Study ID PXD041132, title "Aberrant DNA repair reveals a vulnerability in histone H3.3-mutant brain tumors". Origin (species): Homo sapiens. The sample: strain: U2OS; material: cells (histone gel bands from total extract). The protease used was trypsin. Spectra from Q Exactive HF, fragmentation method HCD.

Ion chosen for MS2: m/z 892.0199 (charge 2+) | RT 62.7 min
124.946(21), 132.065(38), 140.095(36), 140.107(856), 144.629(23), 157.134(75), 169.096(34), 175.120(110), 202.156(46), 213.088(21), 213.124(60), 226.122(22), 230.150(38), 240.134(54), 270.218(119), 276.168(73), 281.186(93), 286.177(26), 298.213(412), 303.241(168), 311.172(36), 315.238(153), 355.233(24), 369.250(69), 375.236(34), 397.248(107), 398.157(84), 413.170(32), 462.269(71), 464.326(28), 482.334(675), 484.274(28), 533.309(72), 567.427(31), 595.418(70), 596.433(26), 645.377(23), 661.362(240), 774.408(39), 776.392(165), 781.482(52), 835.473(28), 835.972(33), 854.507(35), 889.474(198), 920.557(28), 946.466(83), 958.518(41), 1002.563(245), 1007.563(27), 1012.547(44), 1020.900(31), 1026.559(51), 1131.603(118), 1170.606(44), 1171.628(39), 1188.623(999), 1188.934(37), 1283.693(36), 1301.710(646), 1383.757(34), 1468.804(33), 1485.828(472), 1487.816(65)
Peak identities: y1+ +R at 175.120, y2+ +T at 276.168, y3+ +V at 375.236, y4+ +S at 462.269, y5+ +A at 533.309, y6+ +Q at 661.362, y7+ +D at 776.392, y8+ +L at 889.474, y9+ +L at 1002.563, y10+ +E at 1131.603, y11+ +G at 1188.623, y12+ +I at 1301.710, y13+ +K(+56.03) at 1485.828, y14++ +K(+56.03) at 835.473, b2+ +LK(+56.03) at 298.213, b3+ +K(+56.03) at 482.334, b4+ +I at 595.418, b6+ +GE at 781.482, y11-H2O+ at 1170.606, y12-H2O+ at 1283.693, y13-NH3+ at 1468.804, b2-NH3+ at 281.186, b3-H2O+ at 464.326, a2+ at 270.218, a4+ at 567.427, int. K(+56.03)IG at 355.233, int. K(+56.03)K(+56.03) at 369.250, int. K(+56.03)IGE at 484.274, y14++ iso1 at 835.972
Call: LK(+56.03)K(+56.03)IGELLDQASVTR
Chance of being right: 90%
Modifications: propionylation on K2 and propionylation on K3 | Theoretical neutral mass: 1782.0251 Da | Error: +0.1 ppm | Share of listed intensity explained: 67% | Taxon: Homo sapiens | Precursor neutral mass: 1782.025 Da | Order not fixed by the main ion series: none